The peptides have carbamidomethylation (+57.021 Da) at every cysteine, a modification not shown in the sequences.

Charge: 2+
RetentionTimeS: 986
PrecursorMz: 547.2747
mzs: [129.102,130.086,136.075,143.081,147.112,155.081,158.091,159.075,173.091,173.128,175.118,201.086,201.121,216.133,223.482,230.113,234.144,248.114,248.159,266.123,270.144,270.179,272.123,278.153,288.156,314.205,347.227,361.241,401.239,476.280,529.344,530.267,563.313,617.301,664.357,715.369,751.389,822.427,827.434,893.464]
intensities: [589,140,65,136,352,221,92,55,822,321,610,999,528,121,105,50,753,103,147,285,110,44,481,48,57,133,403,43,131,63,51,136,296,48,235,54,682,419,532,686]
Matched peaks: 175.118 is y1 | 476.280 is y4 | 563.313 is y5 | 664.357 is y6 | 751.389 is y7 | 822.427 is y8 | 893.464 is y9 | 201.086 is b2 | 272.123 is b3 | 158.091 is y1-NH3 | 173.091 is a2 | 143.081 is AA internal | 159.075 is AS internal | 230.113 is AAS internal
Assignment: AEAASTSSTLR
Match confidence: confident, 99%
Elemental formula: C43H76N14O19 | Backbone bonds with an ion: 7 of 10 | Source protein: General transcription factor IIF subunit 1 (Gtf2f1, Q3THK3) | Peptide ends: one end was not made by the enzyme

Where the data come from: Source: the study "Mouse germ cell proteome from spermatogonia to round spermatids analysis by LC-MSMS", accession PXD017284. Material from Mus musculus was analysed. The digesting enzyme was trypsin. These are HCD spectra acquired on Q Exactive HF.